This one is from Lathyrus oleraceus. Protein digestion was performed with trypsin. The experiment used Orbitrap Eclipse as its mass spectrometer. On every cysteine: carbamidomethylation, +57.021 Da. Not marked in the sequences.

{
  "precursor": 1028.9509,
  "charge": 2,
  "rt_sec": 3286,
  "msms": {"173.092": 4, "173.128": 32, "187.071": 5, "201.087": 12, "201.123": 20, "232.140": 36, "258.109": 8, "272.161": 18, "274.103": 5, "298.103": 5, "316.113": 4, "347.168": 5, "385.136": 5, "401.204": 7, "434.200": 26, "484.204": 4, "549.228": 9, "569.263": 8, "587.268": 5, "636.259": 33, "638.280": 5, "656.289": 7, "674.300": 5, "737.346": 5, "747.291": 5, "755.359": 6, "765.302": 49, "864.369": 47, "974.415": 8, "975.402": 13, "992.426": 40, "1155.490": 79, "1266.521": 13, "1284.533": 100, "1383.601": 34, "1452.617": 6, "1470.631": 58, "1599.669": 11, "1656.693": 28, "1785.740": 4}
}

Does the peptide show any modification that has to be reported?
None to report.

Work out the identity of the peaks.
232.140 is y2 | 347.168 is y3 | 434.200 is y4 | 549.228 is y5 | 636.259 is y6 | 765.302 is y7 | 864.369 is y8 | 992.426 is y9 | 1155.490 is y10 | 1284.533 is y11 | 1383.601 is y12 | 1470.631 is y13 | 1599.669 is y14 | 1656.693 is y15 | 1785.740 is y16 | 201.123 is b2 | 272.161 is b3 | 401.204 is b4 | 587.268 is b6 | 674.300 is b7 | 747.291 is y7-H2O | 974.415 is y9-H2O | 975.402 is y9-NH3 | 1266.521 is y11-H2O | 1452.617 is y13-H2O | 656.289 is b7-H2O | 755.359 is b8-H2O | 173.128 is a2 | 173.092 is AE-CO internal | 187.071 is EG internal | 201.087 is AE internal | 258.109 is AEG internal | 274.103 is GES internal | 298.103 is EGE-H2O internal | 316.113 is EGE internal

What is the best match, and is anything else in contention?
SLAEGESVEYQVESDSDGR - 0.99

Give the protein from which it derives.
Uncharacterized protein (KIW84_073946, A0A9D4VQJ5, Pisum sativum), residues 44 to 62.

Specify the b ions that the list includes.
b2, b3, b4, b6 and b7.

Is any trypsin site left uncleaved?
It has none.

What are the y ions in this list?
y2, y3, y4, y5, y6, y7, y8, y9, y10, y11, y12, y13, y14, y15 and y16.